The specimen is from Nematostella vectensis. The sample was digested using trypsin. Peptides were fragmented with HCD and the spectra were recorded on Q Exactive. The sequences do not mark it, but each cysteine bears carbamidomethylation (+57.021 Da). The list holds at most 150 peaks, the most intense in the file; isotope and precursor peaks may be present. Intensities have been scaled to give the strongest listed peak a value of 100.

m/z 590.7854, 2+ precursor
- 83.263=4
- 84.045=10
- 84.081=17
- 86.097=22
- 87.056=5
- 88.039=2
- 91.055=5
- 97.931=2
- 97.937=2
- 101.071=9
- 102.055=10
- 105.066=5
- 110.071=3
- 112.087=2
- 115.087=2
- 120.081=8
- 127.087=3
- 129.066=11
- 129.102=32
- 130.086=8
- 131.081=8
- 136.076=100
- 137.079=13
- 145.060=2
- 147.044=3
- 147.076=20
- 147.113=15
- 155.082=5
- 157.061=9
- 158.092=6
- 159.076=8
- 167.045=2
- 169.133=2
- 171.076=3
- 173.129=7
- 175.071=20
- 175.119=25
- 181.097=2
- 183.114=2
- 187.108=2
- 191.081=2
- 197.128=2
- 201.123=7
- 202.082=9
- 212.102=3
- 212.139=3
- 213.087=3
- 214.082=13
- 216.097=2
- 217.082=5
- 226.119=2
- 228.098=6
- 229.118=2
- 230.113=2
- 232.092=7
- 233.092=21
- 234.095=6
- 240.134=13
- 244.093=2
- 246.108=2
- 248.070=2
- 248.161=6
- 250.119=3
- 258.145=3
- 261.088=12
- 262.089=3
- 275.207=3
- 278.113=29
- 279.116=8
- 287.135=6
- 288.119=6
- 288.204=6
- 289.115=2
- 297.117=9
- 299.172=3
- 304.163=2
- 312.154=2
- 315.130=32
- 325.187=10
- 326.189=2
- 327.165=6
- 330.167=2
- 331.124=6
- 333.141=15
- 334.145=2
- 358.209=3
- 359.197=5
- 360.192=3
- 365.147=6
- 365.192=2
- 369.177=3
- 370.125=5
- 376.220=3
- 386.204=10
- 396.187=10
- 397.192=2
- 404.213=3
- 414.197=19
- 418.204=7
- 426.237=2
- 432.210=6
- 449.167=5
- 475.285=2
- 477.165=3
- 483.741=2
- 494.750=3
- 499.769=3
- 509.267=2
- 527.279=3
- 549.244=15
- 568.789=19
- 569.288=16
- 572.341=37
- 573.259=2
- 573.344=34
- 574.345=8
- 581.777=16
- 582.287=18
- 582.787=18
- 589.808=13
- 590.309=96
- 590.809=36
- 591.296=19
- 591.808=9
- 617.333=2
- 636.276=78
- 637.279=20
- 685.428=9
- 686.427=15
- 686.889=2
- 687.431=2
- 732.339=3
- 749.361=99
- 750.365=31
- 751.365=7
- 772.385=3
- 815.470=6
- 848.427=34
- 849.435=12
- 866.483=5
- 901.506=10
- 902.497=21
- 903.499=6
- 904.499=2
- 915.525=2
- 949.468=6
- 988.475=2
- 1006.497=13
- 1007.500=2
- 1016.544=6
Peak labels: 175.12 y1 +R, 304.16 y2 +E, 418.20 y3 +N, 549.24 y4 +M, 636.28 y5 +S, 749.36 y6 +L, 848.43 y7 +V, 949.47 y8 +T, 1006.50 y9 +G, 175.07 b2 +SS, 232.09 b3 +G, 333.14 b4 +T, 432.21 b5 +V, 158.09 y1-NH3, 287.14 y2-NH3, 732.34 y6-NH3, 494.75 y9-H2O++, 157.06 b2-H2O, 214.08 b3-H2O, 315.13 b4-H2O, 414.20 b5-H2O, 527.28 b6-H2O, 147.08 a2, 404.21 a5, 581.78 prec-H2O++, 131.08 internal GT-CO, 145.06 internal SG, 159.08 internal GT, 173.13 internal TV-CO, 183.11 internal TV-H2O, 201.12 internal TV, 216.10 internal NE-CO, 228.10 internal SGT-H2O, 240.13 internal GTV-H2O, 244.09 internal NE, 246.11 internal SGT, 258.15 internal GTV, 84.05 E-H2O immonium, 86.10 L/I immonium, 87.06 N immonium, 102.06 E immonium, 112.09 R-NH3 immonium, 334.15 b4 isotope, 637.28 y5 isotope, 750.37 y6 isotope, 751.37 y6 2nd isotope, 849.44 y7 isotope, 1007.50 y9 isotope
Rank 1: SSGTVLSMNER
Chance of being right: 0.99
Formula: C46H81N15O19S
Theoretical neutral mass: 1179.5554 Da
Error: +0.7 ppm
Share of listed intensity explained: 41%
Bonds covered: 9 of 10
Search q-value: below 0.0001
Species: Nematostella vectensis
Stretches of unproven order: none